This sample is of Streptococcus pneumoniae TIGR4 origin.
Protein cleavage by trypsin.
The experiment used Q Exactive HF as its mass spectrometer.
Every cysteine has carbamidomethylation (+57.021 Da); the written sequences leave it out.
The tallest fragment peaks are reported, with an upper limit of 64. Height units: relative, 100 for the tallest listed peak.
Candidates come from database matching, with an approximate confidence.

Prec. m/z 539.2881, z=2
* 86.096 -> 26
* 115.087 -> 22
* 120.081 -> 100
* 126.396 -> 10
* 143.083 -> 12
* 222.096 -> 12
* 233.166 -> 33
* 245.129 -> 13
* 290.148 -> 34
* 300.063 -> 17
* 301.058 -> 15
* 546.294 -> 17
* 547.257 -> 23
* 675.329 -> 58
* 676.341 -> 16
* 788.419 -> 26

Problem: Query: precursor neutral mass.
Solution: It comes to 1076.562 Da, via (m/z − 1.00728) × 2.

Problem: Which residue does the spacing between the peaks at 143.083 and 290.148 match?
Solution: Gap: 147.065 | Match: phenylalanine (F) | Residue mass: 147.068

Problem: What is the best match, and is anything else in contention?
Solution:
#1 AAFIEENRK - 0.99

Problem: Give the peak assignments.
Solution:
| m/z | ion |
|---|---|
| 86.096 | Imm-L/I |
| 115.087 | a2 |
| 120.081 | Imm-F |
| 143.083 | b2 |
| 290.148 | b3 |
| 546.294 | y4 |
| 675.329 | y5 |
| 788.419 | y6 |

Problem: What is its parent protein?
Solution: DUF3042 domain-containing protein (SP_0670, A0A0H2UP36), residues 39 to 47.

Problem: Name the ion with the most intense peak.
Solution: The signal at m/z 120.081 is annotated Imm-F: the immonium ion of phenylalanine.

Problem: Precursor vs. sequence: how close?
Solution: Against the calculated m/z of 539.2880, the error is +0.2 ppm.

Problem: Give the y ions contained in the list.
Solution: y4, y5 and y6.